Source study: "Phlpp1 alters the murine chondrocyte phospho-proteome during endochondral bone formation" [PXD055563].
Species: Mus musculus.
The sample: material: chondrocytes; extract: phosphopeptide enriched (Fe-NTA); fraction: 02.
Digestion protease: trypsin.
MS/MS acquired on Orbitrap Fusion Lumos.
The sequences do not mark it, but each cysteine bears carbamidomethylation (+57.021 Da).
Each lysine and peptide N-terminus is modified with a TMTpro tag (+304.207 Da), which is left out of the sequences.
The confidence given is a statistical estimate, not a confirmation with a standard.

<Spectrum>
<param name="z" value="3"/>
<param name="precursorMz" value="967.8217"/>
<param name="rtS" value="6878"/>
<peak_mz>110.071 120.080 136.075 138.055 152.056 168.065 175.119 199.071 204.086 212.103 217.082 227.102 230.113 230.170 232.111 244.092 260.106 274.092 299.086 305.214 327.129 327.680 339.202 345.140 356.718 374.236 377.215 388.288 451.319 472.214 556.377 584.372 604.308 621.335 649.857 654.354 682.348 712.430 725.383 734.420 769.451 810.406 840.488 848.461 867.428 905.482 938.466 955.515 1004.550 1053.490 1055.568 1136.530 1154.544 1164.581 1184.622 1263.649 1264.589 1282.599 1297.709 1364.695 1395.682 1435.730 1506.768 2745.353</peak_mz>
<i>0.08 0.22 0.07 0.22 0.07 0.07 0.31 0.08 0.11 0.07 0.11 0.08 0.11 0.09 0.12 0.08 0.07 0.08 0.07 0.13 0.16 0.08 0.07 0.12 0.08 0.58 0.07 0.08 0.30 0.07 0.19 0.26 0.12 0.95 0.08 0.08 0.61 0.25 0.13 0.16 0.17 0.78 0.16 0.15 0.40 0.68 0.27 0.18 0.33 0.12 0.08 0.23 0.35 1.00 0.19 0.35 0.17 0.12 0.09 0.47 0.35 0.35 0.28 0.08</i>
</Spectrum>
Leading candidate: S[Phospho]PLQGADTQLAATVCVGNLPFTTR [secure]
Chemical formula: C116[13C]7H203N32[15N]2O42PS
Monoisotopic mass: 2900.4428 Da
Precursor error: +0.2 ppm
Bonds covered: 20 of 23
Source protein: Methenyltetrahydrofolate synthase domain-containing protein (Mthfsd, Q3URQ7)
Residues: 285-308
Organism: Mus musculus
Precursor neutral mass: 2900.443 Da
Marked peaks: 175.119 = y1 | 377.215 = y3 | 621.335 = y5 | 734.420 = y6 | 848.461 = y7 | 905.482 = y8 | 1004.550 = y9 | 1164.581 = y10 | 1263.649 = y11 | 1364.695 = y12 | 1435.730 = y13 | 1506.768 = y14 | 472.214 = b1 | 682.348 = b3 | 810.406 = b4 | 867.428 = b5 | 938.466 = b6 | 1053.490 = b7 | 1154.544 = b8 | 1282.599 = b9 | 1395.682 = b10 | 604.308 = y5-NH3 | 584.372 = b3-H3PO4 | 712.430 = b4-H3PO4 | 769.451 = b5-H3PO4 | 840.488 = b6-H3PO4 | 955.515 = b7-H3PO4 | 1136.530 = b8-H2O | 1184.622 = b9-H3PO4 | 1264.589 = b9-H2O | 1297.709 = b10-H3PO4 | 654.354 = a3 | 199.071 = int(DT-H2O) | 212.103 = int(TQ-H2O) | 217.082 = int(DT) | 230.113 = int(TQ) | 232.111 = int(VC-CO) | 244.092 = int(GAD) | 260.106 = int(VC) | 327.129 = int(DTQ-H2O) | 339.202 = int(PLQ) | 345.140 = int(DTQ) | 120.080 = immonium F | 305.214 = tag ion